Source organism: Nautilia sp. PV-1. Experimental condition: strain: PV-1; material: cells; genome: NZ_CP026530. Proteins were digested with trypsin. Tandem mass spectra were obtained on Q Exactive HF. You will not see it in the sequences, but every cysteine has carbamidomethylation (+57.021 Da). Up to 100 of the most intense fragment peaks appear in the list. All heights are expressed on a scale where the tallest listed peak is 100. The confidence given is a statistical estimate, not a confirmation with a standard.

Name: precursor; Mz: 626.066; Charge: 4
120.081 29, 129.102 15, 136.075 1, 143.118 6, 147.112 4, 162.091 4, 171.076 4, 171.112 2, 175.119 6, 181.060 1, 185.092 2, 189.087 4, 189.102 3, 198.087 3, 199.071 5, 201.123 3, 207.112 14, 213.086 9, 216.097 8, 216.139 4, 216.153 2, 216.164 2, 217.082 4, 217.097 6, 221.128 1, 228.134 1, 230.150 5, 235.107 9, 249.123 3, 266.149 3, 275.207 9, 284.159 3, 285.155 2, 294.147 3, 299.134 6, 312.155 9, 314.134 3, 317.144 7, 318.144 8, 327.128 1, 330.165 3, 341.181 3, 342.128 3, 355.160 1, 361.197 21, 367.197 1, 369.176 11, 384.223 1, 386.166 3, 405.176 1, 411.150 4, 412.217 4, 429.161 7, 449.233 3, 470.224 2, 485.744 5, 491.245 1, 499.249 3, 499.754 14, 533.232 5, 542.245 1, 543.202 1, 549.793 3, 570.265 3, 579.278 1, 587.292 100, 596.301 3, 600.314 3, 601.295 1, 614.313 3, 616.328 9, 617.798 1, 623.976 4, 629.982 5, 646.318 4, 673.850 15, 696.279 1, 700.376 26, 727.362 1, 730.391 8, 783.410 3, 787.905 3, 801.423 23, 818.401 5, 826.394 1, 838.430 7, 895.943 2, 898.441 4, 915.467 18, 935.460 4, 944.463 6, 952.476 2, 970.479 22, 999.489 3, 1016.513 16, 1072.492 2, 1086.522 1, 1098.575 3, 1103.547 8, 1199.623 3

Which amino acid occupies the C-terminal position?
Lysine, K.

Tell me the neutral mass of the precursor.
Taking the proton mass 1.00728 off the m/z and then multiplying by 4 gives 2500.235 Da.

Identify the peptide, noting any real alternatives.
ESLGLNPDTDIFTKPEQPEDKK (almost certain)

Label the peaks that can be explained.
[(147.112, "y1"), (275.207, "y2"), (616.328, "y5"), (970.479, "y8"), (485.744, "y8²⁺"), (1098.575, "y9"), (549.793, "y9²⁺"), (1199.623, "y10"), (600.314, "y10²⁺"), (673.850, "y11²⁺"), (730.391, "y12²⁺"), (787.905, "y13²⁺"), (838.430, "y14²⁺"), (895.943, "y15²⁺"), (944.463, "y16²⁺"), (629.982, "y16³⁺"), (217.082, "b2"), (330.165, "b3"), (614.313, "b6"), (826.394, "b8"), (129.102, "y1-H2O"), (727.362, "y6-NH3"), (952.476, "y8-H2O"), (935.460, "y16-H2O²⁺"), (199.071, "b2-H2O"), (312.155, "b3-H2O"), (369.176, "b4-H2O"), (596.301, "b6-H2O"), (189.087, "a2"), (285.155, "internal GLN"), (314.134, "internal PDT"), (327.128, "internal NPD"), (342.128, "internal PED"), (355.160, "internal PEQ"), (429.161, "internal PDTD"), (470.224, "internal PEDK"), (542.245, "internal PDTDI"), (696.279, "internal PEQPED"), (120.081, "immonium F")]

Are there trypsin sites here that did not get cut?
No cut occurred after K21, so the count is 1.

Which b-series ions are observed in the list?
b2, b3, b6 and b8.

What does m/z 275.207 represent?
The signal at m/z 275.207 corresponds to y2, namely the last 2 residues (KK), charge 1+.